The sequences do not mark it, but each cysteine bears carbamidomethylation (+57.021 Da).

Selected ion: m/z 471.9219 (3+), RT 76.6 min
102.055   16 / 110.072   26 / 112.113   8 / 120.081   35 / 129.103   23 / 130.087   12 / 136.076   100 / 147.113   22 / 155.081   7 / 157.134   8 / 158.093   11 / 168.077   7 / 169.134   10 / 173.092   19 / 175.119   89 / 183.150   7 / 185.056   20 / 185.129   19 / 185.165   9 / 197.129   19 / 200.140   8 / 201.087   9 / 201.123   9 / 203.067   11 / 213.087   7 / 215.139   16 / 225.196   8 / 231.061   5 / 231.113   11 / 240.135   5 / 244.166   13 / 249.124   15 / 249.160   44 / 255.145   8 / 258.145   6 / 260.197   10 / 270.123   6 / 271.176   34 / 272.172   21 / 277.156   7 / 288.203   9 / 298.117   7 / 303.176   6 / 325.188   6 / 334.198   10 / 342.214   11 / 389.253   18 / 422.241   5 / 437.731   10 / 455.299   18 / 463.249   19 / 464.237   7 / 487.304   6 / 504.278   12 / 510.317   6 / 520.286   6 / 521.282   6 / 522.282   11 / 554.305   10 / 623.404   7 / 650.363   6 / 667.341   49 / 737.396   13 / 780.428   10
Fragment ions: 175.119 is y1 +R, 303.176 is y2 +Q, 487.304 is y4 +AI, 650.363 is y5 +Y, 737.396 is y6 +S, 437.731 is y7++ +H, 464.237 is b8++, 158.093 is y1-NH3, 102.055 is a1, 215.139 is a2, 110.072 is imm H, 136.076 is imm Y
Rank 1: ELSPLHSYAIQR
Assignment confidence: almost certain
Modifications: none
Monoisotopic mass: 1412.7412 Da
Error: +1.9 ppm
Backbone bonds with an ion: 6 of 11
Neutral mass: 1412.744 Da
Specificity: one end was not made by the enzyme

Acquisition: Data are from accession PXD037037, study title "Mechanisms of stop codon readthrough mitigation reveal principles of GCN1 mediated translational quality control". Species listed for the study: Caenorhabditis elegans and Homo sapiens. Proteins were proteolysed with trypsin. Precursors were fragmented using HCD; instrument: Q Exactive HF.